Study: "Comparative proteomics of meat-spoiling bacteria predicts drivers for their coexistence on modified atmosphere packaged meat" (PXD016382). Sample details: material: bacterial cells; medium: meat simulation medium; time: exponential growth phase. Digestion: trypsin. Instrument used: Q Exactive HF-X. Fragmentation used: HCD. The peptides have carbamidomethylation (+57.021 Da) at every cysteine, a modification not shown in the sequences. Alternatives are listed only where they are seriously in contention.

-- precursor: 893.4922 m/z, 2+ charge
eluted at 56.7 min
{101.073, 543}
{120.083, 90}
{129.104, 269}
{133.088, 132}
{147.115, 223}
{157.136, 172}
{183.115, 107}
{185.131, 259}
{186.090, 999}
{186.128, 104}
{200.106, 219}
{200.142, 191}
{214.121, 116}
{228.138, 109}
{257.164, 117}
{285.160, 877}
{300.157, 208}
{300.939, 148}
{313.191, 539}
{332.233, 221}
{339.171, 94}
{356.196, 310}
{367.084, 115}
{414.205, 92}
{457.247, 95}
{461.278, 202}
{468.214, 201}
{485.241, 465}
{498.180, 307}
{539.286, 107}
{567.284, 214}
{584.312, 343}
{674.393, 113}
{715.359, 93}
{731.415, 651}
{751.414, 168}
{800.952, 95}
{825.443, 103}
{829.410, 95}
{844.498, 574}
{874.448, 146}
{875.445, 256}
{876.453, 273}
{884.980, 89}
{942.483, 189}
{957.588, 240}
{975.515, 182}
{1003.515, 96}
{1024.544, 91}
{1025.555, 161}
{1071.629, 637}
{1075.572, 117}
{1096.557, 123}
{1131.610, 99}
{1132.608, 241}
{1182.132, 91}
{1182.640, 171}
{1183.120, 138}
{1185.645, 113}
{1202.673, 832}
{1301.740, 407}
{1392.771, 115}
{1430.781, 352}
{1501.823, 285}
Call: ANVAEVMNIIGNVEGKK - secure, 99%
PTMs: none | Formula: C76H132N22O25S | Bonds covered: 13 of 16 | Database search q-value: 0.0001 | Neutral mass: 1784.970 Da | Residues whose order the peaks leave open: A1-N2, N12-V13, G15-K16
Annotated peaks: y1 at 147.12, y3 at 332.23, y4 at 461.28, y6 at 674.39, y7 at 731.42, y8 at 844.50, y9 at 957.59, y10 at 1071.63, y11 at 1202.67, y12 at 1301.74, y13 at 1430.78, y14 at 1501.82, y14++ at 751.41, y15++ at 800.95, b2 at 186.09, b3 at 285.16, b4 at 356.20, b5 at 485.24, b6 at 584.31, b7 at 715.36, b9 at 942.48, y1-H2O at 129.10, y11-NH3 at 1185.65, b4-NH3 at 339.17, b5-NH3 at 468.21, b6-NH3 at 567.28, a3 at 257.16, a5 at 457.25, prec-NH3++ at 884.98, internal-GK at 186.13, internal-NI-CO at 200.14, internal-NV at 214.12, internal-NI at 228.14, internal-VAE at 300.16, internal-NVAE at 414.21